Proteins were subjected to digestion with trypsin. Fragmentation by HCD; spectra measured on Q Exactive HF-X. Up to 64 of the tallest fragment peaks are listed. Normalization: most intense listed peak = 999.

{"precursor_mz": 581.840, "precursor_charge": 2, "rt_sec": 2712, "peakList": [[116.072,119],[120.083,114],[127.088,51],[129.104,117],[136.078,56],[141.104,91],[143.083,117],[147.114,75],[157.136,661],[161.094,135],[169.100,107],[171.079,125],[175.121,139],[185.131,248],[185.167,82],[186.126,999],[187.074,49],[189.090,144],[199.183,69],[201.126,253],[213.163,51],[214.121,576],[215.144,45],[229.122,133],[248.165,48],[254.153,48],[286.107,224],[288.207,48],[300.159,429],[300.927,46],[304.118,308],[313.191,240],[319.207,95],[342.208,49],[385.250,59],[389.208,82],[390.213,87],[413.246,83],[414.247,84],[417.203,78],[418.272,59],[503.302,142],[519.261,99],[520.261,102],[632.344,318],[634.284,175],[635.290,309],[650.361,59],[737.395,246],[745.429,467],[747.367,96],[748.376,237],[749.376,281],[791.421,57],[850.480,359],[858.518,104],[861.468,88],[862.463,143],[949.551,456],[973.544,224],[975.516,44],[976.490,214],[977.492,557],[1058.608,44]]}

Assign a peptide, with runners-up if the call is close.
NVVLSTMVATK
Certainty: 90%
Runners-up: none

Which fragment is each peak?
- a2, 186.126
- b2, 214.121
- y9, 949.551
- y8, 850.480
- y7, 737.395
- b3, 313.191
- y1-18, 129.104
- y1, 147.114
- y4, 418.272
- y6, 650.361
- y2, 248.165
Likely co-fragmented peptide: AIDLIDEAGSR (2+, m/z 580.31): y1 175.121, b2 185.131, b3 300.159, y4 390.213, b4 413.246, y5 519.261, y6 634.284, y7 747.367